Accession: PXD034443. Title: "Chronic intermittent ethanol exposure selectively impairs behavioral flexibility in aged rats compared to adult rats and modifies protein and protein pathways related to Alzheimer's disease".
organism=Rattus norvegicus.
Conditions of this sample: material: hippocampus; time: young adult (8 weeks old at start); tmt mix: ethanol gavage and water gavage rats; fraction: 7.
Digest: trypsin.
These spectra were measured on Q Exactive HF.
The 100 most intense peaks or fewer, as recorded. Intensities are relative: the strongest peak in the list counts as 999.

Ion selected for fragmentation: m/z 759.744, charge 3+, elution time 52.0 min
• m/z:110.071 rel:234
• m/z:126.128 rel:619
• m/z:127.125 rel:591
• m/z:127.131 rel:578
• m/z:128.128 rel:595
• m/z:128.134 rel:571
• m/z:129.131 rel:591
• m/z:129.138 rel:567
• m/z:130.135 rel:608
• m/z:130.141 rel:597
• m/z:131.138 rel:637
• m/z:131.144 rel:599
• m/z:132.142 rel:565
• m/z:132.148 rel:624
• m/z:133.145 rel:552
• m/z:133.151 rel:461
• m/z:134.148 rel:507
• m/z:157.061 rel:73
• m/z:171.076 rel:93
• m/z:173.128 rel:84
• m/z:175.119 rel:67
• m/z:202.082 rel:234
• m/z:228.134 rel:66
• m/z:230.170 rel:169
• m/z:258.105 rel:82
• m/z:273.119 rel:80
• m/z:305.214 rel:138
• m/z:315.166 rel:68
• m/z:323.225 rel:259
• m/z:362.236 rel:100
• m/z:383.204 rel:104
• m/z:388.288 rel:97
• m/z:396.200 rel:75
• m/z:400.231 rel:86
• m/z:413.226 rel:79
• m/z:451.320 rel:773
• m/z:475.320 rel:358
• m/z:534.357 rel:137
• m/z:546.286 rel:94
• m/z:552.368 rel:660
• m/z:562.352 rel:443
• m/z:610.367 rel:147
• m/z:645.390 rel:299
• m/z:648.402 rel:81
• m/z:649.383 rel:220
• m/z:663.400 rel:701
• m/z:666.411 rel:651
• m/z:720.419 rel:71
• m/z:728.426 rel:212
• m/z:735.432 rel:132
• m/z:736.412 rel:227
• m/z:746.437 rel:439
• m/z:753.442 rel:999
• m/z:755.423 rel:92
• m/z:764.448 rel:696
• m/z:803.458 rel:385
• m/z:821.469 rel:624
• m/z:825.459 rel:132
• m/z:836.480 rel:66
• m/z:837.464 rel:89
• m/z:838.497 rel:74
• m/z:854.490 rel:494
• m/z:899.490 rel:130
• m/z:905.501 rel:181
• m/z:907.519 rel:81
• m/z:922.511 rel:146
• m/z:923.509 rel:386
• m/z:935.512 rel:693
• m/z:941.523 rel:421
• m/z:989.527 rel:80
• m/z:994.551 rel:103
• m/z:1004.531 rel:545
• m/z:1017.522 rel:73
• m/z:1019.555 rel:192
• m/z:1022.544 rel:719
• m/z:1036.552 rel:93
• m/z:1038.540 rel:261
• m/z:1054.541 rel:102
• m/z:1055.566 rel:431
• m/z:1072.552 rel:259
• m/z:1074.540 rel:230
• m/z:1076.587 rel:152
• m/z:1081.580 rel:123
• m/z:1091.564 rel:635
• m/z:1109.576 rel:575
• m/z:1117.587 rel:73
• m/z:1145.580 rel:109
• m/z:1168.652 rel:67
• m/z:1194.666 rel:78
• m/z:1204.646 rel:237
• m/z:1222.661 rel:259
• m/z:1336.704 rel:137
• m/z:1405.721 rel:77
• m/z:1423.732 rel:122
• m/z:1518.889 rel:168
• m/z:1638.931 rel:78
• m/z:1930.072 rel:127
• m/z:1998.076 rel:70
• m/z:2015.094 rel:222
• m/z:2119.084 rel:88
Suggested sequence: (tmtpro)-GLSTTGNSSLNSTSNTK(tmtpro)
Est. probability: 0.99
Chemical formula: C81[13C]14H163N23[15N]4O36; Backbone bonds with an ion: 16 of 16; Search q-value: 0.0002; Protein match: Zinc finger RNA-binding protein (Zfr, Q562A2)
Peak identities:
m/z 451.320: y1
m/z 552.368: y2
m/z 666.411: y3
m/z 753.442: y4
m/z 854.490: y5
m/z 941.523: y6
m/z 1055.566: y7
m/z 1168.652: y8
m/z 362.236: b1
m/z 475.320: b2
m/z 562.352: b3
m/z 663.400: b4
m/z 764.448: b5
m/z 821.469: b6
m/z 935.512: b7
m/z 1022.544: b8
m/z 1109.576: b9
m/z 1222.661: b10
m/z 1336.704: b11
m/z 1423.732: b12
m/z 648.402: y3-H2O
m/z 649.383: y3-NH3
m/z 735.432: y4-H2O
m/z 736.412: y4-NH3
m/z 836.480: y5-H2O
m/z 837.464: y5-NH3
m/z 923.509: y6-H2O
m/z 1038.540: y7-NH3
m/z 645.390: b4-H2O
m/z 746.437: b5-H2O
m/z 803.458: b6-H2O
m/z 1004.531: b8-H2O
m/z 1091.564: b9-H2O
m/z 1204.646: b10-H2O
m/z 1405.721: b12-H2O
m/z 534.357: a3
m/z 907.519: a7
m/z 994.551: a8
m/z 1081.580: a9
m/z 1194.666: a10
m/z 202.082: NS internal
m/z 228.134: LN internal
m/z 273.119: TGN internal
m/z 315.166: SLN internal
m/z 305.214: tag ion
m/z 126.128: reporter
m/z 127.125: reporter
m/z 127.131: reporter
m/z 128.128: reporter
m/z 128.134: reporter
m/z 129.131: reporter
m/z 129.138: reporter
m/z 130.135: reporter
m/z 130.141: reporter
m/z 131.138: reporter
m/z 131.144: reporter
m/z 132.142: reporter
m/z 132.148: reporter
m/z 133.145: reporter
m/z 133.151: reporter
m/z 134.148: reporter